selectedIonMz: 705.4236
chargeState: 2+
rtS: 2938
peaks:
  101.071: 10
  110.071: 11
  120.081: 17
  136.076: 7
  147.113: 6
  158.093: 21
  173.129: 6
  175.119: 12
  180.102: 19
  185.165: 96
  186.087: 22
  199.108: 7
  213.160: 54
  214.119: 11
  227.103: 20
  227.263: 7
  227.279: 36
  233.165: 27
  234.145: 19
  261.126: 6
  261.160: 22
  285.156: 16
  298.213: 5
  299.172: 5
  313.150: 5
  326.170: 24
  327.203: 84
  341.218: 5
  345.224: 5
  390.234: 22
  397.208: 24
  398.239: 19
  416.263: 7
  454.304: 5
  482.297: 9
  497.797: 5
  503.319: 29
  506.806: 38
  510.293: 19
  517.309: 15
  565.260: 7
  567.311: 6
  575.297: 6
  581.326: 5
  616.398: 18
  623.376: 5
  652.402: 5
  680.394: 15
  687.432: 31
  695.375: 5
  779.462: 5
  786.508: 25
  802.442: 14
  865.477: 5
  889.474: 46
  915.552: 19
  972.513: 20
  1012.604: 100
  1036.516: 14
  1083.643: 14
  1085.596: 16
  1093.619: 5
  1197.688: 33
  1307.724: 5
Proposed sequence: IVNAPEVAILGVSK
Confidence: 0.99
Alternative assignments: none
Modified residues: none
Formula: C64H112N16O19
Precursor mass error: +2.6 ppm
Backbone bonds with an ion: 10 of 13
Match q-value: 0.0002
Neutral mass: 1408.833 Da
Termini: one end was not made by the enzyme
Identified fragments: 1012.604: y10 | 185.165: a2 | 327.203: b3 | 213.160: b2 | 506.806: y10^2 | 1197.688: y12 | 503.319: y5 | 786.508: y8 | 326.170: int(PEV) | 397.208: int(APEV) | 390.234: y4 | 186.087: int(NA) | 158.093: int(NA-CO) | 227.103: int(PE) | 398.239: b4 | 915.552: y9 | 234.145: y2 | 510.293: int(PEVAI) | 616.398: y6 | 285.156: int(VNA) | 1083.643: y11 | 214.119: int(VN) | 199.108: int(PE-CO) | 147.113: y1 | 623.376: int(PEVAIL) | 298.213: int(AIL) | 497.797: y10-H2O^2

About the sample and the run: Protease: trypsin. Fragmented using HCD.